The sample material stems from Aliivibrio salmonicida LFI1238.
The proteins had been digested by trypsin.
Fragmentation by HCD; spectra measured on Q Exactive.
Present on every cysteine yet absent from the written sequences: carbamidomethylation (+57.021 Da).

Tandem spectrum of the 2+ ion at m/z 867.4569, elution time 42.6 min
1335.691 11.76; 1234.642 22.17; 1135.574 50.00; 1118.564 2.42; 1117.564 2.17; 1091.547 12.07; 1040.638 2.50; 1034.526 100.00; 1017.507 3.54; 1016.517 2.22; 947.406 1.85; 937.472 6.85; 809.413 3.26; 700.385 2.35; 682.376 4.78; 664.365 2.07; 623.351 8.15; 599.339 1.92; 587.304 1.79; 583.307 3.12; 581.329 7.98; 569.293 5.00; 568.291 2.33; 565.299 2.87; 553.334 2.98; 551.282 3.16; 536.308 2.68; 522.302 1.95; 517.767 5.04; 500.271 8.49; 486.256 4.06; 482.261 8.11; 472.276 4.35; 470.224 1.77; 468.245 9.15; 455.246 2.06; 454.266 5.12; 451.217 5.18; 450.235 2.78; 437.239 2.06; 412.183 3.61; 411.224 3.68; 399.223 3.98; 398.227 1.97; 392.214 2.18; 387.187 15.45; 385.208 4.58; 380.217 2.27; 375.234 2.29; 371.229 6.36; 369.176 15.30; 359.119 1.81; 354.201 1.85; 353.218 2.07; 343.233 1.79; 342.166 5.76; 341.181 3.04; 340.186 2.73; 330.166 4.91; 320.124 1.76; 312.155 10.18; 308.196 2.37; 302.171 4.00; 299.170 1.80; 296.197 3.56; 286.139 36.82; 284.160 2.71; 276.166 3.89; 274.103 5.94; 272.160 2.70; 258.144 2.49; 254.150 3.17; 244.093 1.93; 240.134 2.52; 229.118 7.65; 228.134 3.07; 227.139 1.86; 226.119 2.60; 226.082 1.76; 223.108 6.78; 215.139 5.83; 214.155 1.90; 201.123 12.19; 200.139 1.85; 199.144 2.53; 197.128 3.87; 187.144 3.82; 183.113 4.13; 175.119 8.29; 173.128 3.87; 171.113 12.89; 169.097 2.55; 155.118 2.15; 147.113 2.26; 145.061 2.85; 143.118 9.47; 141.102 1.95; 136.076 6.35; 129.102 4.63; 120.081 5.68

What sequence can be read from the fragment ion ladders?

Precursor m/z 867.4569, charge 2+, neutral mass 1732.899 Da.

y ladder from the C-terminus, baseline water + proton = 19.018:
y1 175.119: +156.101 = R
y2 276.166: +101.047 = T
y3 375.234: +99.068 = V
y4 522.302: +147.068 = F
y5 623.351: +101.049 = T
y? 809.413: +186.062 = a gap that fits W, or A + D, or E + G (order open)
y? 937.472: +128.059 = a gap that fits Q, or A + G (order open)
y? 1034.526: +97.054 = P
y? 1135.574: +101.048 = T
y? 1234.642: +99.068 = V
y? 1335.691: +101.049 = T
The gap from the last y ion to the whole peptide (MH+) is 398.22, which corresponds to residues left unassigned

b series from the N-terminal end, starting value H+ (1.007):
b2 171.113: +170.106 = a gap that fits A + V, or G + L/I (order open)
b3 286.139: +115.026 = D
b4 399.223: +113.084 = L/I
b5 500.271: +101.048 = T
b6 599.339: +99.068 = V
b7 700.385: +101.046 = T

These steps get as far as [170.106]DLTVTP[128.059][186.062]TFVTR, leaving the gaps open. I and L are not distinguished.

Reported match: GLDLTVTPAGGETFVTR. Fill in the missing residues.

The gap of 170.106 is GL, calculated 170.106.
The gap of 128.059 is AG, calculated 128.059.
The gap of 186.062 is GE, calculated 186.064.
The peptide's calculated mass is 1732.900 Da.

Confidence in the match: 0.99
Explained peaks: 175.119 -> y1+; 276.166 -> y2+; 375.234 -> y3+; 522.302 -> y4+; 623.351 -> y5+; 809.413 -> y7+; 937.472 -> y9+; 1034.526 -> y10+; 517.767 -> y10++; 1135.574 -> y11+; 568.291 -> y11++; 1234.642 -> y12+; 1335.691 -> y13+; 171.113 -> b2+; 286.139 -> b3+; 399.223 -> b4+; 500.271 -> b5+; 599.339 -> b6+; 700.385 -> b7+; 1016.517 -> y10-H2O+; 1017.507 -> y10-NH3+; 1117.564 -> y11-H2O+; 482.261 -> b5-H2O+; 581.329 -> b6-H2O+; 682.376 -> b7-H2O+; 143.118 -> a2+; 258.144 -> a3+; 371.229 -> a4+; 472.276 -> a5+; 141.102 -> internal PA-CO; 169.097 -> internal PA; 173.128 -> internal TV-CO; 183.113 -> internal TV-H2O; 187.144 -> internal LT-CO; 197.128 -> internal LT-H2O; 201.123 -> internal TV; 215.139 -> internal LT; 226.082 -> internal GGE-H2O; 226.119 -> internal PAG; 229.118 -> internal LD; 244.093 -> internal GGE; 284.160 -> internal TVT-H2O; 302.171 -> internal TVT; 312.155 -> internal DLT-H2O; 330.166 -> internal DLT; 412.183 -> internal PAGGE; 120.081 -> imm. F; 1118.564 -> y11-H2O+ 13C